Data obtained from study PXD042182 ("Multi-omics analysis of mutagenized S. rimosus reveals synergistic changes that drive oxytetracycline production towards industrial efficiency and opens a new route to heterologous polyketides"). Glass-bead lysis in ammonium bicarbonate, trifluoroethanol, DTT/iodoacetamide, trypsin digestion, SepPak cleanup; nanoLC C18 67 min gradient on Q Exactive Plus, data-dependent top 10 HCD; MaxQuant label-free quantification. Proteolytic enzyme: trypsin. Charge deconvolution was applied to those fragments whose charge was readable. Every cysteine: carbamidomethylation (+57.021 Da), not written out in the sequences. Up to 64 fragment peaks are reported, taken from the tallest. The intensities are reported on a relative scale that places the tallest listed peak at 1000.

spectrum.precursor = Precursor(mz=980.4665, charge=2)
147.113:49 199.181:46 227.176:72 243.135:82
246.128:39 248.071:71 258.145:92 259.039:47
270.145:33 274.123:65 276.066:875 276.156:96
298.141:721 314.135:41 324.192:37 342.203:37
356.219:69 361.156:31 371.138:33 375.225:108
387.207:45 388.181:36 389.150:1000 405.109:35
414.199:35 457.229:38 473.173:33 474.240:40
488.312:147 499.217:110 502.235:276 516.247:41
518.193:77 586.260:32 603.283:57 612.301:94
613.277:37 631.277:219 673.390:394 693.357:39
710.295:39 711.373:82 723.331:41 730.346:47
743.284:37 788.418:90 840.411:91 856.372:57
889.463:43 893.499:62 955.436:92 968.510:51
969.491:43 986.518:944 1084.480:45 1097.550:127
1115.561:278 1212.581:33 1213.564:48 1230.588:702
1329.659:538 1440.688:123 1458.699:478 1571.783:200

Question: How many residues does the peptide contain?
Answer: The peptide has 17 residues.

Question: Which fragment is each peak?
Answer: 147.113: y1 | 199.181: int LL-CO | 227.176: int LL | 243.135: int LE | 246.128: int CL-CO | 248.071: a2 | 258.145: y2-H2O | 274.123: int CL | 276.066: b2 | 276.156: y2 | 314.135: int PTD | 324.192: int LEV-H2O | 342.203: int LEV | 356.219: int LLE | 361.156: a3 | 371.138: b3-H2O | 375.225: y3 | 387.207: int CLL | 389.150: b3 | 414.199: int DGQL | 457.229: int LEVD | 474.240: a4 | 488.312: y4 | 499.217: int PTDGQ | 502.235: b4 | 516.247: int CLLE | 603.283: a5 | 612.301: int PTDGQL | 631.277: b5 | 673.390: y6 | 730.346: b6 | 788.418: y7 | 889.463: y8 | 968.510: y9-H2O | 969.491: y9-NH3 | 986.518: y9 | 1097.550: y10-H2O | 1115.561: y10 | 1212.581: y11-H2O | 1213.564: y11-NH3 | 1230.588: y11 | 1329.659: y12 | 1440.688: y13-H2O | 1458.699: y13 | 1571.783: y14

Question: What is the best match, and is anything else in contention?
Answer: DCLLEVDEPTDGQLVEK [99%]

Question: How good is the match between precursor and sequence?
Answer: The theoretical value, m/z 980.4644, yields a relative error of +2.1 ppm.